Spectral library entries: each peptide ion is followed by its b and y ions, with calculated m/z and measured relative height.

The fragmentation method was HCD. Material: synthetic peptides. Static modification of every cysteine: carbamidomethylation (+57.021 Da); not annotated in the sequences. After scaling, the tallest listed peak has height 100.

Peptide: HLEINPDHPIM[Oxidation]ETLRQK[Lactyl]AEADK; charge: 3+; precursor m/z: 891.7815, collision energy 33
[
[147.113,22.2] y1
[251.150,100.0] b2
[380.193,54.8] b3
[493.277,32.4] b4
[607.320,53.2] b5
[819.400,20.6] b7
[956.458,13.1] b8
]

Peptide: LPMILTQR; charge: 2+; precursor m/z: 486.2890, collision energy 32
[
[175.119,45.0] y1
[211.144,22.2] b2
[303.178,12.3] y2
[315.700,2.3] y5++
[342.185,31.7] b3
[404.225,37.0] y3
[429.747,100.0] y7++
[455.269,12.4] b4
[517.309,68.7] y4
[630.393,89.4] y5
[669.400,2.1] b6
[761.434,88.3] y6
[858.487,27.5] y7
]

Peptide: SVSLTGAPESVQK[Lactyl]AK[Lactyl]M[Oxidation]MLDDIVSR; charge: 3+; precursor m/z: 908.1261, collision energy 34
[
[175.119,33.7] y1
[187.108,35.2] b2
[262.151,33.8] y2
[274.140,17.8] b3
[361.219,19.7] y3
[387.224,12.6] b4
[474.303,29.4] y4
[589.330,34.5] y5
[704.357,59.0] y6
[817.441,70.5] y7
[948.482,100.0] y8
]

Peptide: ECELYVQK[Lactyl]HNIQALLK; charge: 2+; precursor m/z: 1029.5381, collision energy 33
[
[147.113,58.9] y1
[260.197,72.9] y2
[373.281,37.1] y3
[444.318,49.6] y4
[572.377,26.5] y5
[682.406,15.8] y11++
[685.461,25.8] y6
[763.938,16.6] y12++
[799.504,58.0] y7
[820.480,7.7] y13++
[936.562,100.0] y8
[1136.679,49.6] y9
[1264.737,63.5] y10
[1363.806,79.0] y11
[1526.869,42.7] y12
[1639.953,10.1] y13
]

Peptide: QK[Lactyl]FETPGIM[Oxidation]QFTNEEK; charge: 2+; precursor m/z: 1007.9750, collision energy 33
[
[147.113,15.7] y1
[276.155,16.6] y2
[329.182,85.8] b2
[405.198,7.6] y3
[476.250,31.1] b3
[519.241,20.5] y4
[620.289,33.0] y5
[655.308,33.5] y11++
[706.341,12.6] b5
[767.357,29.4] y6
[895.416,22.6] y7
[1042.451,19.5] y8
[1212.557,27.1] y10
[1309.609,100.0] y11
[1410.657,17.7] y12
[1686.768,9.8] y14
]

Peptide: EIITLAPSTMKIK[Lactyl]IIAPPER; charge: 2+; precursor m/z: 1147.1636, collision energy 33
[
[175.119,11.6] y1
[243.134,11.8] b2
[304.162,1.4] y2
[356.218,2.4] b3
[401.214,3.4] y3
[498.267,100.0] y4
[569.304,42.8] y5
[618.887,0.6] y10++
[682.388,22.9] y6
[684.408,0.7] y11++
[734.931,0.8] y12++
[778.447,1.3] y13++
[795.472,18.8] y7
[826.974,9.5] y14++
[862.492,3.8] y15++
[995.586,24.3] b18++
[995.588,24.3] y8
[1108.672,18.3] y9
[1236.767,5.1] y10
[1367.808,2.5] y11
[1468.856,2.7] y12
[1555.888,2.9] y13
[1652.940,51.0] y14
[1723.978,11.1] y15
[1837.062,1.3] y16
]